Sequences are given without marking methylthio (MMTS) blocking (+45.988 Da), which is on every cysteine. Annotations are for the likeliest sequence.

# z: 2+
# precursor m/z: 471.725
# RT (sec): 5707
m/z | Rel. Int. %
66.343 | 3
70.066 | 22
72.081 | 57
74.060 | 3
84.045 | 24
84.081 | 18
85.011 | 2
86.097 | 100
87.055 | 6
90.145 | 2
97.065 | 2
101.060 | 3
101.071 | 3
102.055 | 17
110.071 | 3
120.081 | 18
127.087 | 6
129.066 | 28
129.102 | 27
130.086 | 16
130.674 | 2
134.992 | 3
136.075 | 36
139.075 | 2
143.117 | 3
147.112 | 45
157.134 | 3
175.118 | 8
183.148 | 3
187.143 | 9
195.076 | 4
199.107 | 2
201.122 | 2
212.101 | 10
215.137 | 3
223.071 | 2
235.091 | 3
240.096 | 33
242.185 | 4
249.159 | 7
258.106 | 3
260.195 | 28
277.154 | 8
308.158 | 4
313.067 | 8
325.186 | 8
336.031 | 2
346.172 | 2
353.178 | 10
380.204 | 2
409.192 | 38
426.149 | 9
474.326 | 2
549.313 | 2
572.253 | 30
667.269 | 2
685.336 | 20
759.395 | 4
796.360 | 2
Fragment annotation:
147.112 → y(1)
260.195 → y(2)
409.192 → y(3)
572.253 → y(4)
685.336 → y(5)
258.106 → b(2)
129.102 → y(1)-H2O
130.086 → y(1)-NH3
242.185 → y(2)-H2O
240.096 → b(2)-H2O
353.178 → b(3)-H2O
102.055 → a(1)
249.159 → int(LY-CO)
277.154 → int(LY)
313.067 → int(YC)
426.149 → int(LYC)
84.045 → E-H2O immonium
84.081 → K-NH3 immonium
86.097 → L/I immonium
101.071 → Q immonium
136.075 → Y immonium
ID: EQLYCLK (very high)
Mods: only the fixed ones
Theoretical neutral mass: 941.4351 Da
Explained intensity: 66%
Bond coverage: 5 of 6
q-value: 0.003
Protein match: C-4 methylsterol oxidase ERG25 (ERG25, P53045)
Organism: Saccharomyces cerevisiae
Observed mass: 941.435 Da

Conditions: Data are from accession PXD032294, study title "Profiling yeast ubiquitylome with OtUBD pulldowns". Derived from Saccharomyces cerevisiae. Experimental condition: material: whole cell lysate, affinity pulldown eluate; medium: YPD; time: mid-exponential phase. Protease for the digest: trypsin. The mass spectrometer was Q Exactive.